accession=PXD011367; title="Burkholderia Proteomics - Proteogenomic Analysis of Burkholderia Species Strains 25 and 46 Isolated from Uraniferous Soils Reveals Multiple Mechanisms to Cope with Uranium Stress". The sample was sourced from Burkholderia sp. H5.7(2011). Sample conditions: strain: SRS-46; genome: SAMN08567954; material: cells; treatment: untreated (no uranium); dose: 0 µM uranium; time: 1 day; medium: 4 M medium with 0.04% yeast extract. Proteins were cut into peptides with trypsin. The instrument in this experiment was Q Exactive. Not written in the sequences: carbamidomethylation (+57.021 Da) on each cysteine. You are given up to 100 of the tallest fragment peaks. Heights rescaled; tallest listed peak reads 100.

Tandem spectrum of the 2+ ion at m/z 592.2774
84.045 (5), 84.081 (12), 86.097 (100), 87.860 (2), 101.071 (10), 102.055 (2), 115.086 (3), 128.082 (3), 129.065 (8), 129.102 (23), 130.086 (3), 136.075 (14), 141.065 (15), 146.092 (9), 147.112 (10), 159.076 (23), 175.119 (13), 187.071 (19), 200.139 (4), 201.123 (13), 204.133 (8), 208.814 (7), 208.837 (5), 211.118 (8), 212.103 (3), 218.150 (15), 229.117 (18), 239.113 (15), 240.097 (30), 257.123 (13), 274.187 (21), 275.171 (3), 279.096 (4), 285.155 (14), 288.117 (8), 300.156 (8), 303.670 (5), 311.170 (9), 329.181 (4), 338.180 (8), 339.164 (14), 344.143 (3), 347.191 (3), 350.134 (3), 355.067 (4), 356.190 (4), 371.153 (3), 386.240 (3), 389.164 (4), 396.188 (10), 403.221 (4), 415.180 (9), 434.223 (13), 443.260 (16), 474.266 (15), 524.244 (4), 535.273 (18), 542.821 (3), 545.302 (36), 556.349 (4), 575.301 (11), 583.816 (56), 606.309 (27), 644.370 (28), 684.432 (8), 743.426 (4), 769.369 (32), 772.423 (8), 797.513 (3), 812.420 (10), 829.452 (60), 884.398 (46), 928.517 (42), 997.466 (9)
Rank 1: ADIDYATSEAK (confidence 99%)
Modified residues: none; Precursor error: -0.2 ppm; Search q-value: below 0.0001; Observed mass: 1182.540 Da; Order taken from the database: A1-D2
Peak labels:
  84.045 imm E-H2O
  84.081 imm K-NH3
  86.097 imm L/I
  102.055 imm E
  129.102 y1-H2O+
  130.086 y1-NH3+
  136.075 imm Y
  147.112 y1+
  159.076 a2+
  187.071 b2+
  200.139 y2-H2O+
  201.123 y2-NH3+
  218.150 y2+
  288.117 SEA internal
  300.156 b3+
  329.181 y3-H2O+
  344.143 DID internal
  347.191 y3+
  350.134 DYA internal
  389.164 ATSE internal
  415.180 b4+
  434.223 y4+
  535.273 y5+
  606.309 y6+
  769.369 y7+
  884.398 y8+
Further peaks fit a co-eluting peptide: QQVGQVAAEVR [z=2] - y1+ 175.119, b2+ 257.123, y2+ 274.187, b3+ 356.190, y4+ 474.266, y5+ 545.302, y6+ 644.370, y8+ 829.452, y9+ 928.517